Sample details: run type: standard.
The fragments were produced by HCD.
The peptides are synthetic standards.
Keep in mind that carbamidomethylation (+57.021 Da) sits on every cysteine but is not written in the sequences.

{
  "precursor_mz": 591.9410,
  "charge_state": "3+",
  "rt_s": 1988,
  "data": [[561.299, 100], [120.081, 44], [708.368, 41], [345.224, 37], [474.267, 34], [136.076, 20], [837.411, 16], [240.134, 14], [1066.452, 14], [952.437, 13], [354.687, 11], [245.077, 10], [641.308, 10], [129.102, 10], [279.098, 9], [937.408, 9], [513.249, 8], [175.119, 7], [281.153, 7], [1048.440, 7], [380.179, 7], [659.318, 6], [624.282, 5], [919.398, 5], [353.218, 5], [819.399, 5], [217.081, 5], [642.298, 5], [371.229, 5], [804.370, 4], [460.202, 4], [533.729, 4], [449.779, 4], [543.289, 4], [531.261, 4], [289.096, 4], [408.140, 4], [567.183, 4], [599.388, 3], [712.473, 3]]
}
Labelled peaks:
| m/z | ion |
|---|---|
| 175.119 | y1 +R |
| 345.224 | y3 +GL |
| 474.267 | y4 +E |
| 561.299 | y5 +S |
| 281.153 | y5++ |
| 708.368 | y6 +F |
| 354.687 | y6++ |
| 837.411 | y7 +E |
| 952.437 | y8 +D |
| 371.229 | b3 +EKL |
| 531.261 | b4 +C |
| 659.318 | b5 +Q |
| 937.408 | b7 +YD |
| 1066.452 | b8 +E |
| 533.729 | b8++ |
| 543.289 | y5-H2O |
| 819.399 | y7-H2O |
| 240.134 | b2-H2O |
| 353.218 | b3-H2O |
| 513.249 | b4-H2O |
| 641.308 | b5-H2O |
| 642.298 | b5-NH3 |
| 804.370 | b6-H2O |
| 919.398 | b7-H2O |
| 460.202 | b7-H2O++ |
| 1048.440 | b8-H2O |
| 217.081 | internal SE |
| 245.077 | internal DE |
| 279.098 | internal YD |
| 289.096 | internal CQ |
| 408.140 | internal YDE |
| 567.183 | internal CQYD |
| 120.081 | Imm-F |
| 136.076 | Imm-Y |
Proposed peptide: EKLCQYDEFSEGLR 0.99
Elemental formula: C76H116N20O27S
Monoisotopic mass: 1772.8039 Da
Share of listed intensity explained: 94%
Backbone bonds with an ion: 10 of 13